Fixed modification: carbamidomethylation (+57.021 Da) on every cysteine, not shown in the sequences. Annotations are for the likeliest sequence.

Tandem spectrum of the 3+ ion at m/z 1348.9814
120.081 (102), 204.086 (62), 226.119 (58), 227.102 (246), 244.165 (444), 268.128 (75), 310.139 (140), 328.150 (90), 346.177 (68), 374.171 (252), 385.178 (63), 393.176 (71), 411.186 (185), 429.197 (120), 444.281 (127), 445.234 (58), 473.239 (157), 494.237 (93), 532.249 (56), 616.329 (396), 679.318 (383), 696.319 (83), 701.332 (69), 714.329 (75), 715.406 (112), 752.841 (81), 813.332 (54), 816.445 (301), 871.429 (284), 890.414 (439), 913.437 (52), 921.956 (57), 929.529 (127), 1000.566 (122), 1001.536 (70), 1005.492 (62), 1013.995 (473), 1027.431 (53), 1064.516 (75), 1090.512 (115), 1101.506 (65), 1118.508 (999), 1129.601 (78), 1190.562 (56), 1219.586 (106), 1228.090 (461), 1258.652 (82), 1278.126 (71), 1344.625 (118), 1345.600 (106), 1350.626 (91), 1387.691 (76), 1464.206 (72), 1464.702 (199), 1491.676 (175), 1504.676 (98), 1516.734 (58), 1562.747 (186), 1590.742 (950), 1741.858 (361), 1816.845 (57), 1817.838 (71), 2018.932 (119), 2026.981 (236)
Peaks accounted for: y2 +PK at 244.165; y4 +SL at 444.281; y6 +GD at 616.329; y8 +TV at 816.445; y9 +L at 929.529; y10 +A at 1000.566; y11 +E at 1129.601; y12 +E at 1258.652; y13 +E at 1387.691; y14 +E at 1516.734; y16 +PQ at 1741.858; y16²⁺ at 871.429; y17²⁺ +T at 921.956; y19 +PS at 2026.981; y19²⁺ at 1013.995; y20²⁺ +T at 1064.516; y23²⁺ +PET at 1228.090; y27²⁺ at 1464.206; b4 at 532.249; b5 +F at 679.318; b7 +PN at 890.414; b8²⁺ +P at 494.237; b9 +M at 1118.508; b12 +PEF at 1491.676; b13 +V at 1590.742; b15 +PE at 1816.845; b17 +TT at 2018.932; y17-NH3²⁺ at 913.437; y23-NH3²⁺ at 1219.586; a9 at 1090.512; a13 at 1562.747; int PQ at 226.119; int PE at 227.102; int PET-H2O at 310.139; int PET at 328.150; int PEF at 374.171; int PETT at 429.197; int PEFV at 473.239; int PMPEFV at 701.332; immonium F at 120.081; y27²⁺ isotope at 1464.702; b15 isotope at 1817.838
Top candidate: (ac)-ADRFFPNPMPEFVPETTPSTPQEEEEALTVGDSLPK
Est. probability: 0.90
Modified residues: acetylation on the N-terminus; Mass error: +5.9 ppm; Share of listed intensity explained: 84%; Bond coverage: 22 of 35

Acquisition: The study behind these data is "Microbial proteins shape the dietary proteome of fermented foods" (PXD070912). Experimental condition: material: tempeh; extract: SDS lysate, S-Trap tryptic peptides. Digest: trypsin. Spectra were acquired by HCD fragmentation; the instrument was Orbitrap Exploris 480.